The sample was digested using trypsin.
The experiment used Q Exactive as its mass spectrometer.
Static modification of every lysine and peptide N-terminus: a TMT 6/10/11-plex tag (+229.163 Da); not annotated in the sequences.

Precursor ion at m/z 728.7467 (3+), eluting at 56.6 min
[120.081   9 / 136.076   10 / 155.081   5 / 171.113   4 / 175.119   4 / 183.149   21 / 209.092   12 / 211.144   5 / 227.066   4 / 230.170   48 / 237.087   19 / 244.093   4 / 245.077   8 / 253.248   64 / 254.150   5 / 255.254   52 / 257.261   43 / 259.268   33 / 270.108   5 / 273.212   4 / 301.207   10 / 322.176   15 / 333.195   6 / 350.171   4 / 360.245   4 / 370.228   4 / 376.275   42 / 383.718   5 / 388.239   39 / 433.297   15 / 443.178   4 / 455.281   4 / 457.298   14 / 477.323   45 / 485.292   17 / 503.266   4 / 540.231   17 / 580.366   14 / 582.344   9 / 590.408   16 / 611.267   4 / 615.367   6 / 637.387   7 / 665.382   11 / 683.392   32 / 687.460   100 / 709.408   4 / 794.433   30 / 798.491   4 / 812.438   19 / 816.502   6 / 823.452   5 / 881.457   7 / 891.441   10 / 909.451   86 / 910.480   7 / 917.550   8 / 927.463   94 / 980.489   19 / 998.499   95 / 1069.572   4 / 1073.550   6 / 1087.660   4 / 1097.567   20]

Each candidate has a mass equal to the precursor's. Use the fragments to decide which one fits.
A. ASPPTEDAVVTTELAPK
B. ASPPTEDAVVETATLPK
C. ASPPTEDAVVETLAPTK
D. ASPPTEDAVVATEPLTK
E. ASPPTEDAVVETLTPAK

D
Matching b and y ions: 11 for A, 12 for B, 12 for C, 16 for D and 11 for E.

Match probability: 99%
Annotation:
687.460 → y4
998.499 → b8
927.463 → b7
909.451 → b7-H2O
230.170 → intact tag
477.323 → y2
376.275 → y1
388.239 → b2
683.392 → b5
183.149 → int. PL-CO
1097.567 → b9
812.438 → b6
980.489 → b8-H2O
540.231 → int. PPTED
485.292 → b3
590.408 → y3
457.298 → a3
665.382 → b5-H2O
301.207 → b1
582.344 → b4
245.077 → int. ED
917.550 → y6
816.502 → y5
211.144 → int. PL
360.245 → a2
1087.660 → y8
370.228 → b2-H2O
611.267 → int. PPTEDA
171.113 → int. AV
273.212 → a1
227.066 → int. ED-H2O
1069.572 → a9
798.491 → y5-H2O
443.178 → int. PTED